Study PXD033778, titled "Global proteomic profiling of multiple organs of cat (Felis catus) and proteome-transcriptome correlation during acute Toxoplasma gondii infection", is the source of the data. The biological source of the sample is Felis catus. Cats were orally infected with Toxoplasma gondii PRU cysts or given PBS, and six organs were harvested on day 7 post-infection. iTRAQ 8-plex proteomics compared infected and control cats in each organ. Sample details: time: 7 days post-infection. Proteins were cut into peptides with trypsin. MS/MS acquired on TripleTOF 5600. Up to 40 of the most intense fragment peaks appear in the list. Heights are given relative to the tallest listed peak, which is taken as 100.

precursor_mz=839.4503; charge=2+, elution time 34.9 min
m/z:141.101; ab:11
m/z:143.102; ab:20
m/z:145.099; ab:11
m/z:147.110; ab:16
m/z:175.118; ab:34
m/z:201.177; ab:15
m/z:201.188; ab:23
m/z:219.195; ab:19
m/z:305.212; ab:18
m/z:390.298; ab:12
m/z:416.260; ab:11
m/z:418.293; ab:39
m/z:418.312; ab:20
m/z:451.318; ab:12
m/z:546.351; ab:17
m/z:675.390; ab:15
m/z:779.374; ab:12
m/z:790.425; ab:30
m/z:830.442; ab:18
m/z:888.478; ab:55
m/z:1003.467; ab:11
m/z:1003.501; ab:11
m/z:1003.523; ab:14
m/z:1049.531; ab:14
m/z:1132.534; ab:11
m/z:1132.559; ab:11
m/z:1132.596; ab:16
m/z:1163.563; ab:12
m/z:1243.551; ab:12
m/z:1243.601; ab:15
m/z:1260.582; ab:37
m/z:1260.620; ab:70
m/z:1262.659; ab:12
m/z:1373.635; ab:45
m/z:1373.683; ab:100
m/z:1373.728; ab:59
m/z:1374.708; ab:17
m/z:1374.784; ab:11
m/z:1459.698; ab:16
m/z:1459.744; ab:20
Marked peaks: y1 +R (175.118) | y3 +LQ (416.260) | y7 (888.478) | y8 +D (1003.501) | y9 +E (1132.534) | y10 +Q (1260.582) | b1 +[iTRAQ8plex]-L (418.293) | b2 +Q (546.351) | b3 +E (675.390) | b4 +D (790.425) | b6 +MQ (1049.531) | b7 +N (1163.563) | b8 +V (1262.659) | y10-NH3 (1243.551) | a1 (390.298) | parent-H2O 2+ (830.442) | tag ion (305.212)
Likeliest peptide: [iTRAQ8plex]-LQEDMQNVLQR
Conf.: confident
Molecular formula: C63[13C]7H120N21[15N]O23S
Mass error: +2.3 ppm
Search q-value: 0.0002
Taxon: Felis catus
Neutral mass: 1676.886 Da